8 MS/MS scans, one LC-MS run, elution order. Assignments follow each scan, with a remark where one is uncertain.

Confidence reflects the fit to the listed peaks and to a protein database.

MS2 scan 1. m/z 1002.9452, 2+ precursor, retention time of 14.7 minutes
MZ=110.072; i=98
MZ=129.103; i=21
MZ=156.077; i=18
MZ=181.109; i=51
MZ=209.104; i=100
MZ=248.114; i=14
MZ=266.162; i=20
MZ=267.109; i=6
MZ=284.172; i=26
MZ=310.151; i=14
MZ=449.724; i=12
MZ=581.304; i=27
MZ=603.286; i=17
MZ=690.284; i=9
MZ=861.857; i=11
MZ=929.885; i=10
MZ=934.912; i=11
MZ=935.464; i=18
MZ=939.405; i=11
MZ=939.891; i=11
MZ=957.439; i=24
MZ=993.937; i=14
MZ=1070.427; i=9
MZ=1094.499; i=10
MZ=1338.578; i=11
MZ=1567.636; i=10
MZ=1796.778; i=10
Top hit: HATKDDNEHPQEPAEHK, carrying a sodium ion in place of a proton (+21.982 Da) at an undetermined site [90%]
Peak assignments: 110.072 [Imm-H]; 129.103 [y1-H2O]; 181.109 [a2]; 209.104 [b2]; 266.162 [y2-H2O]; 267.109 [int EH]; 284.172 [y2]; 310.151 [b3]; 581.304 [y5]; 690.284 [b6]; 929.885 [b16++]; 935.464 [y8]; 993.937 [prec-H2O++]; 1070.427 [b9]; 1567.636 [y13]; 1796.778 [y15]

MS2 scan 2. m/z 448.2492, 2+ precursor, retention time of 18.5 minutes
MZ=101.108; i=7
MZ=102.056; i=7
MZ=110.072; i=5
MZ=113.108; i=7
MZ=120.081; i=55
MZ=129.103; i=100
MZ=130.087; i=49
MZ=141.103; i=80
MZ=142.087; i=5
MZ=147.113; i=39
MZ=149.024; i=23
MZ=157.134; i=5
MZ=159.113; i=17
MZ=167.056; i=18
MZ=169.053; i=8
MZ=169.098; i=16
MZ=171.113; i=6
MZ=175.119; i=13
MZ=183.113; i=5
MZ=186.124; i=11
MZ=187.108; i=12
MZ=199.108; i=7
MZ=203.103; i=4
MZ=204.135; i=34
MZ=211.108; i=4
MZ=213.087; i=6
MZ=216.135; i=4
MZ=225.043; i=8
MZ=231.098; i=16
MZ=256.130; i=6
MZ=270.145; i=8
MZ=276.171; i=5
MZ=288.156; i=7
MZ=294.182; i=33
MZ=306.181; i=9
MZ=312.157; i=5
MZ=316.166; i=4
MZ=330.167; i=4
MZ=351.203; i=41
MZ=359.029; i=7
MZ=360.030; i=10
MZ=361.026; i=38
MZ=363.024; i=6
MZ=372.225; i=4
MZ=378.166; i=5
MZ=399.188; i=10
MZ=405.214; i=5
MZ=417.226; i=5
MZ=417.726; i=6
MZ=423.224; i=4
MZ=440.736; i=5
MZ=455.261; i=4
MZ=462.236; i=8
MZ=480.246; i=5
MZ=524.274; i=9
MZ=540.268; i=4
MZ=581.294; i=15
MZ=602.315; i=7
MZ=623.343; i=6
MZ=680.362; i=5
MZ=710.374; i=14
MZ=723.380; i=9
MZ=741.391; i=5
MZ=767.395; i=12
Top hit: [Carbamidomethyl]-KSVTEFK [55%]; K[Carbamidomethyl]SVTEFK [20%]
These differ only in where the modification sits.
Peak assignments, assuming the first: 101.108 [Imm-K]; 102.056 [Imm-E]; 120.081 [Imm-F]; 129.103 [y1-H2O]; 130.087 [y1-NH3]; 147.113 [y1]; 186.124 [b1]; 256.130 [b2-NH3]; 270.145 [int SVT-H2O]; 276.171 [y2-H2O]; 288.156 [int SVT]; 294.182 [y2]; 312.157 [int VTE-H2O]; 330.167 [int VTE]; 372.225 [b3]; 378.166 [int TEF]; 405.214 [y3-H2O]; 423.224 [y3]; 455.261 [b4-H2O]; 524.274 [y4]; 602.315 [b5]; 623.343 [y5]; 710.374 [y6]

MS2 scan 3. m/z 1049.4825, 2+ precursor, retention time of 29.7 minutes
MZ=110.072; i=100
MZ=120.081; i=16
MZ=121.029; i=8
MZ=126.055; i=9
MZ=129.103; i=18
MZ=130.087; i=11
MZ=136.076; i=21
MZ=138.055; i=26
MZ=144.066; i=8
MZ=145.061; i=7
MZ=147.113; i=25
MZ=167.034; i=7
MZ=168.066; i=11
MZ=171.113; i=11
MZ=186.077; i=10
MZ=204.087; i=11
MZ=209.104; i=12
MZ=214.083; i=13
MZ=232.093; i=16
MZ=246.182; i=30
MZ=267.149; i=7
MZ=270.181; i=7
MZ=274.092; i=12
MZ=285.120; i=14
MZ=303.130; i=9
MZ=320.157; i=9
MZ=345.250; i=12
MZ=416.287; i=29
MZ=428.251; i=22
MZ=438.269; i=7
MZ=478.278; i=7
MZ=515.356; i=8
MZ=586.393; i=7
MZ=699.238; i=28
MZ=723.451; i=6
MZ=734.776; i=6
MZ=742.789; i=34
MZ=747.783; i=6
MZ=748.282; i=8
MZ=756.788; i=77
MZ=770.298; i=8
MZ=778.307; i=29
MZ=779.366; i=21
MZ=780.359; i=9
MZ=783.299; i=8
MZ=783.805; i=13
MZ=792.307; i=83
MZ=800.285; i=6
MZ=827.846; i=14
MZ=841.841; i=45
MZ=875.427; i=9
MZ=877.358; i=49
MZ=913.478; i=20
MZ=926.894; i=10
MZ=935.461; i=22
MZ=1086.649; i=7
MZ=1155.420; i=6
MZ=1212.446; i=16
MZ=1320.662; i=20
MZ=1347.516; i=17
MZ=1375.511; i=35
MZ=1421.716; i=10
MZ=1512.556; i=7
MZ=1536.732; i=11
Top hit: SGSAC[Carbamidomethyl]VDTPEEGYHAVAVVK plus a sodium ion in place of a proton (+21.982 Da), site not determined [90%]
Peak assignments: 110.072 [Imm-H]; 129.103 [y1-H2O]; 130.087 [y1-NH3]; 136.076 [Imm-Y]; 145.061 [b2]; 147.113 [y1]; 171.113 [int AV]; 209.104 [int HA]; 214.083 [b3-H2O]; 232.093 [b3]; 246.182 [y2]; 270.181 [int VAV]; 285.120 [b4-H2O]; 303.130 [b4]; 345.250 [y3]; 416.287 [y4]; 515.356 [y5]; 586.393 [y6]; 723.451 [y7]; 747.783 [b14-H2O++]; 748.282 [b14-H2O++ isotope]; 756.788 [b14++]; 778.307 [b8]; 783.299 [b15-H2O++]; 783.805 [b15-H2O++ isotope]; 792.307 [b15++]; 841.841 [b16++]; 877.358 [b17++]; 926.894 [b18++]; 1155.420 [b11]; 1212.446 [b12]; 1320.662 [y12]; 1347.516 [a13]; 1375.511 [b13]; 1421.716 [y13]; 1512.556 [b14]; 1536.732 [y14]

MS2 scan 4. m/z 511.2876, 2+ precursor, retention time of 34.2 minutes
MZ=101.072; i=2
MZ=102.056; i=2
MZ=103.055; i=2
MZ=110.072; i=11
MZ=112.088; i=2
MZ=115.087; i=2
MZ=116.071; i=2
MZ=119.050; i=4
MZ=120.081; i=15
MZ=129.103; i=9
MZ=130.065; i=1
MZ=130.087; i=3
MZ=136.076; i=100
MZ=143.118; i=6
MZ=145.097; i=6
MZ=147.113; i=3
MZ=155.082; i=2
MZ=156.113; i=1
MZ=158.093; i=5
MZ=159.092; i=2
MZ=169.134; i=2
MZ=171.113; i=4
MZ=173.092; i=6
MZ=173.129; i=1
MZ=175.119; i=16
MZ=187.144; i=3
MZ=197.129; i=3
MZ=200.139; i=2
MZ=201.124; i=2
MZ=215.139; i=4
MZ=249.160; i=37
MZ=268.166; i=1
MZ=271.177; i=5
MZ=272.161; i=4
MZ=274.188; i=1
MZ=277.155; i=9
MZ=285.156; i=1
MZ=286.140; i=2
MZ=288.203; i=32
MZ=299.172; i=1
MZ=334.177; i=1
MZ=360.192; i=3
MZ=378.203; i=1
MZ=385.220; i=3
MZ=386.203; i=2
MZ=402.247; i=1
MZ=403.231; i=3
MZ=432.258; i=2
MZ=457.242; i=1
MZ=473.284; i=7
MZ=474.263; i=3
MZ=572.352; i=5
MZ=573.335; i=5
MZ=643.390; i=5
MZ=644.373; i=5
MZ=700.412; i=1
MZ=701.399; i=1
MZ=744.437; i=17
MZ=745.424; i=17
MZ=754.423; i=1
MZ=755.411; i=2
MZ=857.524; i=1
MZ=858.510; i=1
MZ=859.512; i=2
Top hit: YLTAVAN[Deamidated]LR [98%]
Peak assignments: 112.088 [Imm-R-NH3]; 136.076 [Imm-Y]; 143.118 [int AV-CO]; 145.097 [int TA-CO]; 155.082 [int TA-H2O]; 158.093 [y1-NH3]; 171.113 [int AV]; 173.092 [int TA]; 175.119 [y1]; 187.144 [int LT-CO]; 197.129 [int LT-H2O]; 215.139 [int LT]; 249.160 [a2]; 271.177 [y2-NH3]; 272.161 [int TAV]; 277.155 [b2]; 286.140 [int VAN[Deamidated]]; 288.203 [y2]; 360.192 [b3-H2O]; 378.203 [b3]; 385.220 [y3-H2O]; 386.203 [y3-NH3]; 403.231 [y3]; 457.242 [y4-NH3]; 474.263 [y4]; 573.335 [y5]; 644.373 [y6]; 745.424 [y7]; 858.510 [y8]

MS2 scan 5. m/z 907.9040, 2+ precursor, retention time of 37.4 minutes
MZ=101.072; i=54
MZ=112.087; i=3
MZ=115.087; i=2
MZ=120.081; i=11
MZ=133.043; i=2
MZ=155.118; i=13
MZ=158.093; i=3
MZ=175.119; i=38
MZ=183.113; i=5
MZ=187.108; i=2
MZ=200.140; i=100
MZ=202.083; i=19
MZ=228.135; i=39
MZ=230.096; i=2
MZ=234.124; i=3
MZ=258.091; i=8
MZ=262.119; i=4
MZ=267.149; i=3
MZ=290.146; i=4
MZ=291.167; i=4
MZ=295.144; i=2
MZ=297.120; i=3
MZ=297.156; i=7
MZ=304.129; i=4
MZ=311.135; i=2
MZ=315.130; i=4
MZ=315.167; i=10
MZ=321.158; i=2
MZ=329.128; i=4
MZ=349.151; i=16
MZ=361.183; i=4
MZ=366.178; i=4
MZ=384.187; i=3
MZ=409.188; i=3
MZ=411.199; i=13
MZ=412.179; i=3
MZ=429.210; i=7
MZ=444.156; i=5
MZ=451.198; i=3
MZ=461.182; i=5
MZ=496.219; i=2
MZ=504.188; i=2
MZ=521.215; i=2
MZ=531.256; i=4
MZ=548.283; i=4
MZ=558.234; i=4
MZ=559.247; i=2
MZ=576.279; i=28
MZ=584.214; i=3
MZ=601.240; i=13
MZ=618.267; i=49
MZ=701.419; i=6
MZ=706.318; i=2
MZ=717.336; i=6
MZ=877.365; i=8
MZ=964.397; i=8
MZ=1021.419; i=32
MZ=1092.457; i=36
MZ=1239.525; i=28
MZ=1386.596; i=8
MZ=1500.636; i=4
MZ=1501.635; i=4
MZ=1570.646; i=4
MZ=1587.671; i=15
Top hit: [Carbamidomethyl]-AVSNFFAGSC[Carbamidomethyl]VPC[Carbamidomethyl]ADR [65%]
Peak assignments: 101.072 [a1]; 112.087 [Imm-R-NH3]; 120.081 [Imm-F]; 133.043 [Imm-C(cam)]; 158.093 [y1-NH3]; 175.119 [y1]; 187.108 [int VS]; 200.140 [a2]; 202.083 [int SN]; 228.135 [b2]; 230.096 [int PC[Carbamidomethyl]-CO]; 234.124 [int NF-CO]; 258.091 [int PC[Carbamidomethyl]]; 262.119 [int NF]; 267.149 [int FF-CO]; 290.146 [y2]; 295.144 [int FF]; 297.156 [b3-H2O]; 315.167 [b3]; 329.128 [int PC[Carbamidomethyl]A]; 349.151 [int SNF]; 361.183 [y3]; 366.178 [int FFA]; 409.188 [int NFF]; 411.199 [b4-H2O]; 412.179 [b4-NH3]; 429.210 [b4]; 444.156 [int PC[Carbamidomethyl]AD]; 496.219 [int SNFF]; 504.188 [y4-NH3]; 521.215 [y4]; 548.283 [a5]; 559.247 [b5-NH3]; 576.279 [b5]; 601.240 [y5-NH3]; 618.267 [y5]; 706.318 [b6-NH3]; 717.336 [y6]; 877.365 [y7]; 964.397 [y8]; 1021.419 [y9]; 1092.457 [y10]; 1239.525 [y11]; 1386.596 [y12]; 1500.636 [y13]; 1501.635 [y13 isotope]; 1570.646 [y14-NH3]; 1587.671 [y14]

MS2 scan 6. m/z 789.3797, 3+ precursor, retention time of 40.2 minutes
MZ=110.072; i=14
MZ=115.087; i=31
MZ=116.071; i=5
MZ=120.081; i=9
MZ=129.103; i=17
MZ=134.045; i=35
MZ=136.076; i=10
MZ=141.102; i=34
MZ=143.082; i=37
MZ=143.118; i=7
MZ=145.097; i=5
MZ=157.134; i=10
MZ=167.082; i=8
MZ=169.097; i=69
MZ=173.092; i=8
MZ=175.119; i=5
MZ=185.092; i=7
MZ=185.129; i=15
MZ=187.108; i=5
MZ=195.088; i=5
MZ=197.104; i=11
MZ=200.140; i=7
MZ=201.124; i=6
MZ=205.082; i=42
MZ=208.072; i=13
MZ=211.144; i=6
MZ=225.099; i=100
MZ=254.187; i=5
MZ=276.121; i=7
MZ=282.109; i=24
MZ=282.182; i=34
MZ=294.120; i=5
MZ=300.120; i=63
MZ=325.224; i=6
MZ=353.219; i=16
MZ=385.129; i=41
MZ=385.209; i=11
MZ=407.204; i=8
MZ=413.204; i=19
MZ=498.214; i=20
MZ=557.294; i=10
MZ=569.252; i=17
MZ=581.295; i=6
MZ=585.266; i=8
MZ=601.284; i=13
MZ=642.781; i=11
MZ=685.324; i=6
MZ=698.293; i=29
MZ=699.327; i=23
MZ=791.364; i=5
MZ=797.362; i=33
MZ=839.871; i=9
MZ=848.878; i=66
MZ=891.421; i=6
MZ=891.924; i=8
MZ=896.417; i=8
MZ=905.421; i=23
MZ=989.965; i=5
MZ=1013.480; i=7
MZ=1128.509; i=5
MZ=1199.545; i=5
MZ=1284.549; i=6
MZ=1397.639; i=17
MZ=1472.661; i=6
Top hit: SHC[Carbamidomethyl]IAEVKEDDLPSDLPALAAD [99%]
Peak assignments: 110.072 [Imm-H]; 115.087 [int AA-CO]; 134.045 [y1]; 141.102 [int PA-CO]; 143.082 [int AA]; 157.134 [int IA-CO]; 167.082 [int PS-H2O]; 169.097 [int PA]; 185.092 [int PS]; 185.129 [int IA]; 197.104 [a2]; 205.082 [y2]; 211.144 [int LP]; 225.099 [b2]; 276.121 [y3]; 282.109 [int PSD-H2O]; 282.182 [int LPA]; 300.120 [int PSD]; 353.219 [int PALA]; 385.129 [b3]; 413.204 [int DLPS]; 498.214 [b4]; 557.294 [y6]; 569.252 [b5]; 581.295 [int PSDLPA]; 585.266 [b10++]; 642.781 [b11++]; 698.293 [b6]; 699.327 [b12++]; 791.364 [b14++]; 797.362 [b7]; 839.871 [b15-H2O++]; 848.878 [b15++]; 896.417 [b16-H2O++]; 905.421 [b16++]; 1284.549 [b11]; 1397.639 [b12]

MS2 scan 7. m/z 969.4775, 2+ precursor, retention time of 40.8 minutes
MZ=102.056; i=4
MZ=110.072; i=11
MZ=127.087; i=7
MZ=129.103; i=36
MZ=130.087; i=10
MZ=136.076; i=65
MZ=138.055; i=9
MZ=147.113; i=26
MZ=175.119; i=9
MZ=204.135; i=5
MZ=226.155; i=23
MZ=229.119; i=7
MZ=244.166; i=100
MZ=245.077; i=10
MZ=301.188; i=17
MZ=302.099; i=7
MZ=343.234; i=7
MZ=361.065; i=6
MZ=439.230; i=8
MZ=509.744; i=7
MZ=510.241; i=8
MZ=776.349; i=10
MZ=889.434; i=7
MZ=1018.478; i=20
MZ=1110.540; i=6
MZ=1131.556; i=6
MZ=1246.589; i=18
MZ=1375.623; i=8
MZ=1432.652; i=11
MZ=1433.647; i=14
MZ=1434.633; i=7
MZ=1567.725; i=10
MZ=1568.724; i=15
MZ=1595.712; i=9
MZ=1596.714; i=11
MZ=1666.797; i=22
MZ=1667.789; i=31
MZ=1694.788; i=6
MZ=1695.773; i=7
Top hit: [Carbamidomethyl]-RPC[Carbamidomethyl]FSALELDEGYVPK [35%]
Peak assignments: 102.056 [Imm-E]; 129.103 [y1-H2O]; 130.087 [y1-NH3]; 136.076 [Imm-Y]; 147.113 [y1]; 226.155 [y2-H2O]; 229.119 [int LD]; 244.166 [y2]; 245.077 [int DE]; 302.099 [int DEG]; 343.234 [y3]; 509.744 [b8++]; 510.241 [b8++ isotope]; 776.349 [b6]; 889.434 [b7]; 1018.478 [b8]; 1131.556 [b9]; 1246.589 [b10]; 1375.623 [b11]; 1432.652 [b12]; 1433.647 [b12 isotope]; 1567.725 [a13]; 1568.724 [a13 isotope]; 1595.712 [b13]; 1596.714 [b13 isotope]; 1666.797 [a14]; 1667.789 [a14 isotope]; 1694.788 [b14]

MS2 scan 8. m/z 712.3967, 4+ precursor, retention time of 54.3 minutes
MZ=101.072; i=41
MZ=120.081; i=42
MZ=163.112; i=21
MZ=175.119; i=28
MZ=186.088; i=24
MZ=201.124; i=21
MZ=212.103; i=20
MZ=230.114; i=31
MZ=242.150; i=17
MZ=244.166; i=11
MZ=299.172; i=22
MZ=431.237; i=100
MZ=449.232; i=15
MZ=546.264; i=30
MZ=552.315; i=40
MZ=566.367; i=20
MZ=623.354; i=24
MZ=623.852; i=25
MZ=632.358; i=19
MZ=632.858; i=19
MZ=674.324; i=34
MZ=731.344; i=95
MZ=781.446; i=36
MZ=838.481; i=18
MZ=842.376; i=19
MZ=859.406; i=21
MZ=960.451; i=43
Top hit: LDGHKVLSALQTIQGLLVTQGGAN[Deamidated]GQAR [90%]
Peak assignments: 101.072 [Imm-Q]; 175.119 [y1]; 186.088 [int QG]; 201.124 [a2]; 212.103 [b4++]; 230.114 [int QT]; 242.150 [int LQ]; 299.172 [int IQG]; 431.237 [y4]; 546.264 [y5]; 623.354 [b12-H2O++]; 623.852 [b12-H2O++ isotope]; 632.358 [b12++]; 632.858 [b12++ isotope]; 674.324 [y7]; 731.344 [y8]; 781.446 [b15++]; 842.376 [y9-NH3]; 859.406 [y9]; 960.451 [y10]

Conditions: The sample analysed here came from Equus caballus. Conditions of this sample: material: synovial fluid; extract: native (no depletion). Proteolysis was carried out with trypsin. What were the spectra measured on? Q Exactive.